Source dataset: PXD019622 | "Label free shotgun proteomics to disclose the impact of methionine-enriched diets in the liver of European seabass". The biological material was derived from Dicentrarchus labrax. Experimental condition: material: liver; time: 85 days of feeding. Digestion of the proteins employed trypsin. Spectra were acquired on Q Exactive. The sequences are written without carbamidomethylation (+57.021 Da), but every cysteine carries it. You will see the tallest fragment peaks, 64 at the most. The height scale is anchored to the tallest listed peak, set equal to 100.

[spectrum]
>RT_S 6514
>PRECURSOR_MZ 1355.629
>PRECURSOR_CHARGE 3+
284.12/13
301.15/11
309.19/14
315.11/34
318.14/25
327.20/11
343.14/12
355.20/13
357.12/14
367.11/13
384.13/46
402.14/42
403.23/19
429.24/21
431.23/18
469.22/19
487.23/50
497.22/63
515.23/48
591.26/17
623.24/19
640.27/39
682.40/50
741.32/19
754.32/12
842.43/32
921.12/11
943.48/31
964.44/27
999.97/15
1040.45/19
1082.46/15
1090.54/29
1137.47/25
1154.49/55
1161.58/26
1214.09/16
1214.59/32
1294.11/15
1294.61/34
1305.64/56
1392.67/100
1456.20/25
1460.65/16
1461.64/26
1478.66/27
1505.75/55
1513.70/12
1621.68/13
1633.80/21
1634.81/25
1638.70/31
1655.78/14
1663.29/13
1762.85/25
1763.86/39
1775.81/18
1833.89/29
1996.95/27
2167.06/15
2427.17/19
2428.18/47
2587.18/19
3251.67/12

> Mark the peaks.
y4 429.24, y6 682.40, y7 842.43, y8 943.48, y9 1090.54, y10 1161.58, y12 1305.64, y13 1392.67, y14 1505.75, y15 1633.80, y16 1762.85, y17 1833.89, y18 1996.95, y20 2167.06, y22 2427.17, y22(2+) 1214.09, y23 2587.18, y23(2+) 1294.11, y26(2+) 1456.20, y32(2+) 1775.81, b3 315.11, b4 402.14, b5 515.23, b7 741.32, b10 1040.45, b11 1154.49, b14 1478.66, b15 1638.70, b4-H2O 384.13, b5-H2O 497.22, b11-NH3 1137.47, b14-H2O 1460.65, b14-NH3 1461.64, b15-NH3 1621.68, a5 487.23, int(PEG) 284.12, int(PYG) 318.14, int(PGSL) 355.20, int(PYGL) 431.23, int(PEGQNN) 640.27, y22(2+) M+1 1214.59, y23(2+) M+1 1294.61, y15 M+1 1634.81, y16 M+1 1763.86, y22 M+1 2428.18

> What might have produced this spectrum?
CPGSLPEGQNNPQVCPYGLYAEQLSGSAFTCPRPANK
Probability: 99%

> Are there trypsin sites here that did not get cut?
None were missed.

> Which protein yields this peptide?
Homogentisate 1,2-dioxygenase (HGD, E6ZIJ5), residues 21 to 57.

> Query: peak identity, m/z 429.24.
The signal at m/z 429.24 is annotated y4: the last 4 residues (PANK), charge 1+.

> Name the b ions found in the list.
b3, b4, b5, b7, b10, b11, b14 and b15.